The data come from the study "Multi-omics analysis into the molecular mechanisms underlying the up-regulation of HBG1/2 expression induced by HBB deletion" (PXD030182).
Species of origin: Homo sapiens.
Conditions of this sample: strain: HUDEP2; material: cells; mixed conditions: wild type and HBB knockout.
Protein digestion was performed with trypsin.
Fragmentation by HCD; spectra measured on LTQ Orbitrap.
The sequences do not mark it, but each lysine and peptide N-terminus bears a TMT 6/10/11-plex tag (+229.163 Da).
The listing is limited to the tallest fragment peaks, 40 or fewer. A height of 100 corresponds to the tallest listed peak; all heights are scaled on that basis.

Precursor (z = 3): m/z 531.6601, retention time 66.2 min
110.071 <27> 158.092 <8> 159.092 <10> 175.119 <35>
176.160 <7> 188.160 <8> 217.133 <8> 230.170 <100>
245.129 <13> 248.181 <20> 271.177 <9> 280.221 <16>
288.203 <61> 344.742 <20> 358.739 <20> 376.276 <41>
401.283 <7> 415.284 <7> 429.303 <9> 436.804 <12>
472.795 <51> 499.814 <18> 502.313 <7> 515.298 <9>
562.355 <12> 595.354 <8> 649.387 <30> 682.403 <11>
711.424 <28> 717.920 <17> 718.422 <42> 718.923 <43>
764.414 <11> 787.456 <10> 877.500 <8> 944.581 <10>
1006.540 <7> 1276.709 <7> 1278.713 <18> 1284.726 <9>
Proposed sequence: KELDSWK (prob. 99%)
Monoisotopic mass: 1591.9542 Da
Matched intensity: 39%
Backbone bonds with an ion: 6 of 6
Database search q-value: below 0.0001
Protein's organism: Homo sapiens
Order not shown by the fragments: none
Explained peaks: 376.276 [y1+]; 562.355 [y2+]; 649.387 [y3+]; 764.414 [y4+]; 877.500 [y5+]; 1006.540 [y6+]; 358.739 [b2++]; 415.284 [b3++]; 944.581 [b4+]; 472.795 [b4++]; 159.092 [Imm-W]; 230.170 [whole tag]